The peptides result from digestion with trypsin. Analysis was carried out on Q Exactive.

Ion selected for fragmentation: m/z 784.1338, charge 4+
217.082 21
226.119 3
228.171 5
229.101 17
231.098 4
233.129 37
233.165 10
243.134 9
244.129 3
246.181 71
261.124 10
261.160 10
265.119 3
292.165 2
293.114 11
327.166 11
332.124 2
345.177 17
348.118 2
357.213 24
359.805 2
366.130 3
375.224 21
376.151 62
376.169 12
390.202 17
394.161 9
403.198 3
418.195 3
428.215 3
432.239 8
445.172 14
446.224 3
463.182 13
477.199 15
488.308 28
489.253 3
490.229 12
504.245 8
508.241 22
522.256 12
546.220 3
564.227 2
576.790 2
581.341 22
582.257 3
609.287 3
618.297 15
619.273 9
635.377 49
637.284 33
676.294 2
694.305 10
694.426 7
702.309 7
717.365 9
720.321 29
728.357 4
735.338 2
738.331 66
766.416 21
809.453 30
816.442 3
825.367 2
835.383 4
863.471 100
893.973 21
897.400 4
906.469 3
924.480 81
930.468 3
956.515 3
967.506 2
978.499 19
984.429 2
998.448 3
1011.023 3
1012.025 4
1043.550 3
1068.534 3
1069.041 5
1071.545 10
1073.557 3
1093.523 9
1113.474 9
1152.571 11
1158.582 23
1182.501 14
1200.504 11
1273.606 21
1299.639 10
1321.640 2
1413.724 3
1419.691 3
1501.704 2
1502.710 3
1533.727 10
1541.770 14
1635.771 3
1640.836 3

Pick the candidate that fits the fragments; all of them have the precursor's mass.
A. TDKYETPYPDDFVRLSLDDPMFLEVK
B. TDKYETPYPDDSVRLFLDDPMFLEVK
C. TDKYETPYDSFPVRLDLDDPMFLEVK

C, sequence TDKYETPYDSFPVRLDLDDPMFLEVK. The b and y ion matches total 19 for A, 19 for B and 24 for C.

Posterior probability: 0.99
Fragment annotation:
y2 246.18
y3 375.22
y4 488.31
y5 635.38
y6 766.42
y7 863.47
y7^2+ 432.24
y8 978.50
y9 1093.52
y11 1321.64
y15^2+ 893.97
y16^2+ 967.51
y17^2+ 1011.02
y18^2+ 1068.53
b2 217.08
b3 345.18
b4 508.24
b5 637.28
b6 738.33
b7 835.38
b7^2+ 418.20
b8 998.45
b9 1113.47
b10 1200.50
y2-H2O 228.17
y3-H2O 357.21
b3-H2O 327.17
b4-H2O 490.23
b5-H2O 619.27
b6-H2O 720.32
b10-H2O 1182.50
a5 609.29
int. PM 229.10
int. ET 231.10
int. PY-CO 233.13
int. FL-CO 233.17
int. LE 243.13
int. DK 244.13
int. PY 261.12
int. FL 261.16
int. YE-CO 265.12
int. KY 292.17
int. YE 293.11
int. YDS-H2O 348.12
int. YDS 366.13
int. PYD 376.15
int. PMF 376.17
int. FLE 390.20
int. YET 394.16
int. PYDS 463.18
int. TPYD 477.20
int. PMFL 489.25
int. KYET 522.26
int. PVRLD 581.34
int. PMFLE 618.30
int. PVRLDL 694.43
int. PMFLEV 717.37
y18^2+ M+1 1069.04